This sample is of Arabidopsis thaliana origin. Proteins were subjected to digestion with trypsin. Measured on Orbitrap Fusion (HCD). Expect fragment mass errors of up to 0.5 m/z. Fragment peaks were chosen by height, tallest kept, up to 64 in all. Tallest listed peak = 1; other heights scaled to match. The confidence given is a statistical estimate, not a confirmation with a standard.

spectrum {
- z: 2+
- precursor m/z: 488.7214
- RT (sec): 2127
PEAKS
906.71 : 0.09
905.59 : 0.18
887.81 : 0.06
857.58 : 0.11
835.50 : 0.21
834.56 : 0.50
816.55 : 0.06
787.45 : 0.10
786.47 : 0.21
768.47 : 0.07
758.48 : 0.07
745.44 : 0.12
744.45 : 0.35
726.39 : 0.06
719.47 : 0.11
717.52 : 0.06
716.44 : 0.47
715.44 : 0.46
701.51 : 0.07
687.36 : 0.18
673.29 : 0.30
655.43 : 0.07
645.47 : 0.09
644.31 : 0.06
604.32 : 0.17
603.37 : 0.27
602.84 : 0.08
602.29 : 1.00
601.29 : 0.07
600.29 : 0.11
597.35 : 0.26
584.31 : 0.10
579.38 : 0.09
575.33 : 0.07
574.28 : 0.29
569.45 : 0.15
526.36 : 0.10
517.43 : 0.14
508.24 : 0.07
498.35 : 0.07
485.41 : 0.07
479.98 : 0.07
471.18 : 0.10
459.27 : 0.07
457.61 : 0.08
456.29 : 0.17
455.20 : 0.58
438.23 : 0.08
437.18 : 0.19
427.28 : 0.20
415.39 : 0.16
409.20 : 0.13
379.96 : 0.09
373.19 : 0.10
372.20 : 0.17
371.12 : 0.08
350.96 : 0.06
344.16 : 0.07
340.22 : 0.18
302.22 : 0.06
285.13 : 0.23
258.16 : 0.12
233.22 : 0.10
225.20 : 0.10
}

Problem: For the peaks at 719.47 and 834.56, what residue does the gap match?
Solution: The interval measures 115.09 and matches aspartate (D), residue mass 115.03.

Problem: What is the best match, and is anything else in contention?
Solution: AADDSHFLT, probability 99%

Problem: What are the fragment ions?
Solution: 233.22 = y2+, 258.16 = b3+, 479.98 = prec-H2O++, 517.43 = y4+, 579.38 = b6-H2O+, 597.35 = b6+, 701.51 = y6-H2O+, 716.44 = a7+, 719.47 = y6+, 726.39 = b7-H2O+, 744.45 = b7+, 745.44 = b7+ M+1, 816.55 = y7-H2O+, 834.56 = y7+, 835.50 = y7+ M+1, 857.58 = b8+, 905.59 = y8+, 906.71 = y8+ M+1

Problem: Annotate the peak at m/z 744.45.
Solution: Ion: b7+. m/z: 744.45. Corresponds to the first 7 residues (AADDSHF), charge 1+.